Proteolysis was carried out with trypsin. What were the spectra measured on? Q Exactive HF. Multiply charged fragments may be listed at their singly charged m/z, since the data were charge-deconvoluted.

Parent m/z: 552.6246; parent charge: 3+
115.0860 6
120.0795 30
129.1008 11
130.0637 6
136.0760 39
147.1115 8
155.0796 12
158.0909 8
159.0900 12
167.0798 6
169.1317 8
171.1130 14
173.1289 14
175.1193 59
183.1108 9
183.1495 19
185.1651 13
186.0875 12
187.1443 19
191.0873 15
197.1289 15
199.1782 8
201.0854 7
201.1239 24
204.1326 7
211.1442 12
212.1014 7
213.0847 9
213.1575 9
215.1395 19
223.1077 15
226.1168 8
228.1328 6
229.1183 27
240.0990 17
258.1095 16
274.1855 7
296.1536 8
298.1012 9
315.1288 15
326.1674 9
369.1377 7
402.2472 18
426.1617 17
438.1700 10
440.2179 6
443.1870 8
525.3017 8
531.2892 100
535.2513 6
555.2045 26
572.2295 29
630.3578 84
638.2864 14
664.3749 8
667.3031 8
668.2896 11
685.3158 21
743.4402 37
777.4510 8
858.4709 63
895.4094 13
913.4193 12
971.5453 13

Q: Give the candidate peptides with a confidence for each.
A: QEGQELLDLVEQVR
ID confidence: 0.99
Other possibilities: none found

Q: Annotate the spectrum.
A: y4 (531.2892), y5 (630.3578), y7 (858.4709), y1 (175.1193), y6 (743.4402), b5 (572.2295), LD internal (229.1183), b5-17 (555.2045), LD-28 internal (201.1239), b6 (685.3158), y3 (402.2472), b2-18 (240.0990), b4-17 (426.1617), b2 (258.1095), b3 (315.1288), y8 (971.5453), b8-18 (895.4094), LV-28 internal (185.1651), b8 (913.4193), GQ internal (186.0875), b6-17 (668.2896), LV internal (213.1575), b3-17 (298.1012), y1-17 (158.0909), b6-18 (667.3031), b4 (443.1870), y2 (274.1855), QV internal (228.1328)

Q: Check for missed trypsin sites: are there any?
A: Zero missed sites.

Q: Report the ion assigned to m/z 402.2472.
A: The ion y3 gives the peak at m/z 402.2472; it corresponds to the last 3 residues (QVR), charge 1+.